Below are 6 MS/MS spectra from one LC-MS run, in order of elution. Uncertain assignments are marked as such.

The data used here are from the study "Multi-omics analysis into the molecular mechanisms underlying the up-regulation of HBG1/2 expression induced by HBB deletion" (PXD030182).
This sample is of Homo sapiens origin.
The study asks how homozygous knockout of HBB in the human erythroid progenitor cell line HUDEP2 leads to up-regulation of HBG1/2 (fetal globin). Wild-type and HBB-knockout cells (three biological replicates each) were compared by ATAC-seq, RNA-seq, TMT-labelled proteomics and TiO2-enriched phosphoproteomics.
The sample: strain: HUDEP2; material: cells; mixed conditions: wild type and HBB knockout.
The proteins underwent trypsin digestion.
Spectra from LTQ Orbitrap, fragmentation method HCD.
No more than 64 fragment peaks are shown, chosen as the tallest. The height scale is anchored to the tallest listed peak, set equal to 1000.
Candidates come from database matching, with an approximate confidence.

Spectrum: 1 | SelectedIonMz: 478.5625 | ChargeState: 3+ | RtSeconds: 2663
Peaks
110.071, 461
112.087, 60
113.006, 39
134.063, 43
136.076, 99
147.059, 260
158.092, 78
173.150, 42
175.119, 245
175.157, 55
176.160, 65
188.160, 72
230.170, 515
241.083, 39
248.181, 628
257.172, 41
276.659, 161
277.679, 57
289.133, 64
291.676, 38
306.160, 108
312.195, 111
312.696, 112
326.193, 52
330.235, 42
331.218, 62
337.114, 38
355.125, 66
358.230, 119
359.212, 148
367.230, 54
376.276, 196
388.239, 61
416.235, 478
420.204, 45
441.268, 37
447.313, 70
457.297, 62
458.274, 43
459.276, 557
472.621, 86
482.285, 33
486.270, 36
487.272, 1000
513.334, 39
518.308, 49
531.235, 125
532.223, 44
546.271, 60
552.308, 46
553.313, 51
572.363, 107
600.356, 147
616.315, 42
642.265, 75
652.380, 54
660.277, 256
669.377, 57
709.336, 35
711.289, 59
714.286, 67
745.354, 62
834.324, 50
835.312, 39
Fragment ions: 175.119 [y1], 306.160 [y2], 420.204 [y3], 531.235 [y4], 660.277 [y5], 834.324 [y6], 359.212 [b1], 416.235 [b2], 487.272 [b3], 600.356 [b4], 158.092 [y1-NH3], 289.133 [y2-NH3], 642.265 [y5-H2O], 331.218 [a1], 388.239 [a2], 459.276 [a3], 572.363 [a4], 241.083 [internal-EE[-18.0106]], 337.114 [internal-EE[-18.0106]N-H2O], 355.125 [internal-EE[-18.0106]N], 112.087 [R-NH3 immonium], 230.170 [intact tag]
Putative peptide: [+229.1629]-EGALC[+71.0371]EE[-18.0106]NMR, speculative; alternatively [+229.1629]-EGALC[+71.0371]E[-18.0106]ENMR, speculative

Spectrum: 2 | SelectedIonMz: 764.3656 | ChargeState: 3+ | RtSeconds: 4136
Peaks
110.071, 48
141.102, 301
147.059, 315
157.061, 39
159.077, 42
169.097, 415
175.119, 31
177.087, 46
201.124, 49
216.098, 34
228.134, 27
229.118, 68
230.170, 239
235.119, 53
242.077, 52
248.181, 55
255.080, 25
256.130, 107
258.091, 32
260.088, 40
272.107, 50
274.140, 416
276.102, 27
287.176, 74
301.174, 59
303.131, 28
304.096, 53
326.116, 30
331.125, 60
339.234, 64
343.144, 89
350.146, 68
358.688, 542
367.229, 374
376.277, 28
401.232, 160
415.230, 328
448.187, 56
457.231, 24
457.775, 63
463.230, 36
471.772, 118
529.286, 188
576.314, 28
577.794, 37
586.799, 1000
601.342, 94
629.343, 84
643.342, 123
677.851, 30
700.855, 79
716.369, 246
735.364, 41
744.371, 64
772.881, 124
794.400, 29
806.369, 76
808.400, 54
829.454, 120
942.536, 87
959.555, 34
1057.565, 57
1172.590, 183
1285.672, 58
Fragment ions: 177.087 [y2], 274.140 [y3], 448.187 [y4], 367.229 [b1], 601.342 [b3], 301.174 [b3++], 716.369 [b4], 358.688 [b4++], 829.454 [b5], 415.230 [b5++], 942.536 [b6], 471.772 [b6++], 1057.565 [b7], 529.286 [b7++], 1172.590 [b8], 586.799 [b8++], 1285.672 [b9], 643.342 [b9++], 700.855 [b10++], 744.371 [b11++], 772.881 [b12++], 808.400 [b13++], 159.077 [y2-H2O], 256.130 [y3-H2O], 577.794 [b8-H2O++], 735.364 [b11-H2O++], 339.234 [a1], 141.102 [internal-PA-CO], 169.097 [internal-PA], 201.124 [internal-DI-CO], 216.098 [internal-SGA], 228.134 [internal-GAV], 229.118 [internal-DI], 235.119 [internal-PH], 242.077 [internal-N[+0.9840]SG-H2O], 260.088 [internal-N[+0.9840]SG], 272.107 [internal-C[+71.0371]P], 276.102 [internal-EC[+71.0371]-CO], 304.096 [internal-EC[+71.0371]], 331.125 [internal-N[+0.9840]SGA], 343.144 [internal-C[+71.0371]PA], 350.146 [internal-PHD], 457.231 [internal-DIID], 463.230 [internal-PHDI], 576.314 [internal-PHDII], 110.071 [H immonium], 230.170 [intact tag]
Putative peptide: [+229.1629]-HPHDIIDDIN[+0.9840]SGAVEC[+71.0371]PAS, good
Protein: Large ribosomal subunit protein uL11 (RPL12, P30050); Position in protein: 147-165

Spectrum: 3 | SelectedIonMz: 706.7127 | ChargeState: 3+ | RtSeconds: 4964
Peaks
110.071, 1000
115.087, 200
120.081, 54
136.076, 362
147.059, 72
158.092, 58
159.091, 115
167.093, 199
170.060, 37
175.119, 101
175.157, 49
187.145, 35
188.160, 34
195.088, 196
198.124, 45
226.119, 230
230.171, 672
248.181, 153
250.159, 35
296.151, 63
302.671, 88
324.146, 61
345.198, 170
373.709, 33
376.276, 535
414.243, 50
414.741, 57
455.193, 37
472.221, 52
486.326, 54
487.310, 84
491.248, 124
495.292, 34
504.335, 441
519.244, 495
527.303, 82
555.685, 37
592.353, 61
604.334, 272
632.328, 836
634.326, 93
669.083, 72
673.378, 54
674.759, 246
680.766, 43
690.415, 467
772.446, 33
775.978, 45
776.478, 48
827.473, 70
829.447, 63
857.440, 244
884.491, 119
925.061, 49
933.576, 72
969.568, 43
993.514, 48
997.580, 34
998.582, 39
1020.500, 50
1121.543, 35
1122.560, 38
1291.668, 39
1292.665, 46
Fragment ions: 376.276 [y1], 504.335 [y2], 690.415 [y3], 827.473 [y4], 414.243 [y4++], 884.491 [y5], 997.580 [y6], 345.198 [b1], 519.244 [b2], 632.328 [b3], 857.440 [b5], 1020.500 [b6], 1121.543 [b7], 1291.668 [b9], 486.326 [y2-H2O], 487.310 [y2-NH3], 491.248 [a2], 604.334 [a3], 829.447 [a5], 167.093 [internal-GH-CO], 195.088 [internal-GH], 198.124 [internal-PQ-CO], 226.119 [internal-PQ], 296.151 [internal-HW-CO], 324.146 [internal-HW], 110.071 [H immonium], 136.076 [Y immonium], 159.091 [W immonium], 230.171 [intact tag], 998.582 [y6 M+1], 1292.665 [b9 M+1]
Putative peptide: [+229.1629]-N[+0.9840]C[+71.0371]IPQYTLGHWQK[+229.1629], good
Protein: Protoporphyrinogen oxidase (PPOX, P50336); Position in protein: 417-429

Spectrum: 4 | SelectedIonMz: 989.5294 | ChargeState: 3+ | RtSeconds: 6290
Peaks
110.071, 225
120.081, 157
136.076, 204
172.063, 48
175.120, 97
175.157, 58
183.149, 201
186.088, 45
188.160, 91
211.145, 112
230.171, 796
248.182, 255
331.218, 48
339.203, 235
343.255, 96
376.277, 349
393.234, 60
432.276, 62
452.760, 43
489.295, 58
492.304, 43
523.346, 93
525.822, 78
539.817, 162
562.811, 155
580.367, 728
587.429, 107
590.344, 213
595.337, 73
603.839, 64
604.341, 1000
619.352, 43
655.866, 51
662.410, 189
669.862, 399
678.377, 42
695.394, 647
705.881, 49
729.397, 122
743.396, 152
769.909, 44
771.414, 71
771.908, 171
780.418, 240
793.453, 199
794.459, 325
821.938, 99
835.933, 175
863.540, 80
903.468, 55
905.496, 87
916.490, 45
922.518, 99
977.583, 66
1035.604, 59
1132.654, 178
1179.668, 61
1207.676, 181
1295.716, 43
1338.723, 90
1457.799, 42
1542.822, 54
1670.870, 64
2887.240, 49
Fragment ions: 376.277 [y1], 523.346 [y2], 580.367 [y3], 695.394 [y4], 794.459 [y5], 922.518 [y6], 1035.604 [y7], 1132.654 [y8], 1295.716 [y9], 587.429 [b1], 863.540 [b3], 432.276 [b3++], 977.583 [b4], 489.295 [b4++], 539.817 [b5++], 1207.676 [b6], 604.341 [b6++], 1338.723 [b7], 669.862 [b7++], 743.396 [b8++], 771.908 [b9++], 1670.870 [b10], 835.933 [b10++], 905.496 [y6-NH3], 595.337 [b6-H2O++], 183.149 [internal-PL-CO], 186.088 [internal-GQ], 211.145 [internal-PL], 339.203 [internal-PLQ], 120.081 [F immonium], 136.076 [Y immonium], 230.171 [intact tag]
Putative peptide: [+229.1629]-K[+229.1629]FENTEMFGQYPLQVN[+0.9840]GFK[+229.1629] isolated at M+1, good
Mods: a TMT 6/10/11-plex tag on the N-terminus, a TMT 6/10/11-plex tag on K1, deamidation on N16 and a TMT 6/10/11-plex tag on K19; Elemental formula: C129[13C]12H212N27[15N]3O37S; Calculated mass: 2964.5664 Da; Matched intensity: 70%; Protein: Ubiquitin carboxyl-terminal hydrolase 25 (USP25, Q9UHP3); Position in protein: 313-331

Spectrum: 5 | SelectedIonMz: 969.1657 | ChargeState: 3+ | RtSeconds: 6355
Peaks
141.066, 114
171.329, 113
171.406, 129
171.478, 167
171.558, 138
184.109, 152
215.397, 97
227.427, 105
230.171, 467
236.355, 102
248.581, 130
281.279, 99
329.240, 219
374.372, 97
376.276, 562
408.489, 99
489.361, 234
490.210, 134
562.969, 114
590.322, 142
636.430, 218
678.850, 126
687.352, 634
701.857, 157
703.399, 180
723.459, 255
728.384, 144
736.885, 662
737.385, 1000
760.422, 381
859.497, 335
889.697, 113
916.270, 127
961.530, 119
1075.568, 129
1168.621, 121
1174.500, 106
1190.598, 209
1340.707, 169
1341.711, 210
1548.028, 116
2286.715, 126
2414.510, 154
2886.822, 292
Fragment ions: 376.276 [y1], 489.361 [y2], 636.430 [y3], 723.459 [y4], 1168.621 [y8], 1340.707 [y10], 329.240 [b1], 590.322 [b3], 703.399 [b4], 760.422 [b5], 859.497 [b6], 1075.568 [b8], 1190.598 [b9], 230.171 [intact tag], 1341.711 [y10 M+1]
Putative peptide: [+229.1629]-VSC[+71.0371]LGVTDDGM[+15.9949]AVATGSWDSFLK[+229.1629] isolated at M+1, good

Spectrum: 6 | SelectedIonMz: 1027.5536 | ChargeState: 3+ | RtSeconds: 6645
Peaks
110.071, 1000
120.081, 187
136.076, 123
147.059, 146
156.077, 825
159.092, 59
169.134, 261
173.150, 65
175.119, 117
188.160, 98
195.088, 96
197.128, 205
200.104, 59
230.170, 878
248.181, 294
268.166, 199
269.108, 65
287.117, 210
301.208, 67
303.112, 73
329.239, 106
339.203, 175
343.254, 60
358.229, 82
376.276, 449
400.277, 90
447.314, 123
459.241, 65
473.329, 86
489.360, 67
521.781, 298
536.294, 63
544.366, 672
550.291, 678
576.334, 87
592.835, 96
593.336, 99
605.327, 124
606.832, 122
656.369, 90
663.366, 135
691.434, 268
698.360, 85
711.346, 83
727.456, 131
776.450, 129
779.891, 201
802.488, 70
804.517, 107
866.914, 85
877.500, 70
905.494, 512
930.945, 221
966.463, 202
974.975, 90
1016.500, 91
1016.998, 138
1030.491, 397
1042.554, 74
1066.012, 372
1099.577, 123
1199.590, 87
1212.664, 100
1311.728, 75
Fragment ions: 376.276 [y1], 447.314 [y2], 544.366 [y3], 691.434 [y4], 804.517 [y5], 358.229 [b1], 576.334 [b3], 663.366 [b4], 776.450 [b5], 905.494 [b6], 1042.554 [b7], 521.781 [b7++], 1099.577 [b8], 550.291 [b8++], 1212.664 [b9], 606.832 [b9++], 1311.728 [b10], 656.369 [b10++], 877.500 [a6], 169.134 [internal-VP-CO], 195.088 [internal-HG], 197.128 [internal-VP], 303.112 [internal-C[+71.0371]Q], 110.071 [H immonium], 120.081 [F immonium], 136.076 [Y immonium], 230.170 [intact tag]
Putative peptide: [+229.1629]-QFASLEHGIVPVTSDC[+71.0371]QYLFPAK[+229.1629] isolated at M+1, good
Protein: THO complex subunit 5 (THOC5, Q13769); Position in protein: 492-514